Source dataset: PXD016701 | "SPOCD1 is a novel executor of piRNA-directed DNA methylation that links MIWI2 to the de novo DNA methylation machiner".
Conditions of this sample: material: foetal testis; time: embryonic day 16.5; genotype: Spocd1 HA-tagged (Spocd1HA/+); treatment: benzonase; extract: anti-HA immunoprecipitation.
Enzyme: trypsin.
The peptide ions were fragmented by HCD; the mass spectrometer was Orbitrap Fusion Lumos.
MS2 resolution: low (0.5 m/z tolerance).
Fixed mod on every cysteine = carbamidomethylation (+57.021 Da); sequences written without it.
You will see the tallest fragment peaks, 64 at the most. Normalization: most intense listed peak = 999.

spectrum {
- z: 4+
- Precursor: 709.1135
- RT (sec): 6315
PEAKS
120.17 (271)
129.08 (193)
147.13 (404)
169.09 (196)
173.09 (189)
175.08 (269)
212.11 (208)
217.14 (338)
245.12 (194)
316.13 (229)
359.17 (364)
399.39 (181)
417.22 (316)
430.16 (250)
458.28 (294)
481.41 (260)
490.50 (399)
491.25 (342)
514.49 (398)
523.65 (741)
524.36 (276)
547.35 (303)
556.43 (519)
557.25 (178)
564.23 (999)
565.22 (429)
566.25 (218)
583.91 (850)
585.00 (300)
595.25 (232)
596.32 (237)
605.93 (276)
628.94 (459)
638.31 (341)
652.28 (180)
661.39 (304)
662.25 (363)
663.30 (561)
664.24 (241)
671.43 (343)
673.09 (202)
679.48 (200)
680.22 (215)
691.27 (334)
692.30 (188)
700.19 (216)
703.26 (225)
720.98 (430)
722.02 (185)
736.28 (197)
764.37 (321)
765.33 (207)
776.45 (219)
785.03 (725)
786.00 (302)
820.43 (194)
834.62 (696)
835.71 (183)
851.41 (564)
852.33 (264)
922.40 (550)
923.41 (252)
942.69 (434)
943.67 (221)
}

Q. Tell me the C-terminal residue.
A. R, arginine.

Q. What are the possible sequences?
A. VPNFPADETKGFHQVPFASTVFIER (confidence 0.99)

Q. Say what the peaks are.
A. 175.08 (y1), 417.22 (y3), 564.23 (y4), 663.30 (y5), 764.37 (y6), 851.41 (y7), 922.40 (y8), 583.91 (y10²⁺), 458.28 (b4), 652.28 (b12²⁺), 720.98 (b13²⁺), 785.03 (b14²⁺), 523.65 (b14³⁺), 834.62 (b15²⁺), 169.09 (a2), 430.16 (a4), 565.22 (y4 isotope), 664.24 (y5 isotope), 765.33 (y6 isotope), 923.41 (y8 isotope)

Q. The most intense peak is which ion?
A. That peak, m/z 564.23, is y4: the last 4 residues (FIER), charge 1+.

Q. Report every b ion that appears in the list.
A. b4, b12, b13, b14 and b15.

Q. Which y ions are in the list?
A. y1, y3, y4, y5, y6, y7, y8 and y10.

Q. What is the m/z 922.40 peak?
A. m/z: 922.40 | Ion: y8 | Description: the last 8 residues (ASTVFIER), charge 1+